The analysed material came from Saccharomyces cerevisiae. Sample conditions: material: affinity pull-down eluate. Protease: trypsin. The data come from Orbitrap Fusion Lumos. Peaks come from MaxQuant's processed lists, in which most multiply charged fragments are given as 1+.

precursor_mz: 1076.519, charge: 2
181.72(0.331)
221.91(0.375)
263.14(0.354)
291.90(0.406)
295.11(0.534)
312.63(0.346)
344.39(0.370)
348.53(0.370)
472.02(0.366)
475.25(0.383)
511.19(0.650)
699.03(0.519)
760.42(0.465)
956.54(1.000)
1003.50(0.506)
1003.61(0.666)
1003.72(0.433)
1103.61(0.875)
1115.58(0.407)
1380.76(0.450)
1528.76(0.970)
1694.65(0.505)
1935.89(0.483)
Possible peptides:
1. M[Oxidation]FTDLFDYFPVTALVDNK	very likely
Mods: oxidation on M1
Calculated mass: 2151.0234 Da
Intensity explained: 41%
Backbone bonds with an ion: 7 of 17
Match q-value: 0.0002
Protein match: Serine/threonine-protein phosphatase PP2A-2 catalytic subunit (PPH22, P23595)
Location: 213-230
Taxon: Saccharomyces cerevisiae
Stretches of unproven order: M1-F2, T3-D4, F6-Y8, P10-V11, T12-L14, V15-K18
Peak annotations: b2 at 295.11, y4 at 475.25, b4 at 511.19, y7 at 760.42, y9 at 956.54, y10 at 1103.61, y13 at 1528.76